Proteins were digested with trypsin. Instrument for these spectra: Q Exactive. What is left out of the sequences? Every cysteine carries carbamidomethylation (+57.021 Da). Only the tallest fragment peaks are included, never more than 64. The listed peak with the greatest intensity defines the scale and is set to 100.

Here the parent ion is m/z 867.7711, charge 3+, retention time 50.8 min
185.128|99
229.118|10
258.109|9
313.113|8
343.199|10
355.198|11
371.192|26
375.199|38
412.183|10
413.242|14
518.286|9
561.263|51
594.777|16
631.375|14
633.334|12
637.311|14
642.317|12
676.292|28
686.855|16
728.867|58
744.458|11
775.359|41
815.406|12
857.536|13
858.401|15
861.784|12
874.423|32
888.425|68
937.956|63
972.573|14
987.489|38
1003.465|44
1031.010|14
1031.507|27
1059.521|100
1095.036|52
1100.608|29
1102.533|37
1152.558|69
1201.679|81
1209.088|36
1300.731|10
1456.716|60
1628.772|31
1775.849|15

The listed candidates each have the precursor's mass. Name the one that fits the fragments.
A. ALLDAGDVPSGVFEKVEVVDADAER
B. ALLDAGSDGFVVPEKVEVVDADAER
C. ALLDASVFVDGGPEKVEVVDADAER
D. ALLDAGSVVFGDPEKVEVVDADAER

The answer is ALLDAGSVVFGDPEKVEVVDADAER, option D. The b and y ions that match come to 14 for A, 17 for B, 15 for C and 21 for D.

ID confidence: near certain
Peak annotations: 185.128 b2, 229.118 LD internal, 258.109 ADA internal, 343.199 GSVV internal, 355.198 PEK internal, 375.199 y3, 413.242 b4, 561.263 y5, 676.292 y6, 728.867 y13(2+), 775.359 y7, 874.423 y8, 888.425 y16(2+), 937.956 y17(2+), 987.489 y18(2+), 1003.465 y9, 1031.010 y19(2+), 1031.507 y19(2+) isotope, 1059.521 y20(2+), 1095.036 y21(2+), 1102.533 y10, 1152.558 y22(2+), 1209.088 y23(2+), 1456.716 y13, 1628.772 y15, 1775.849 y16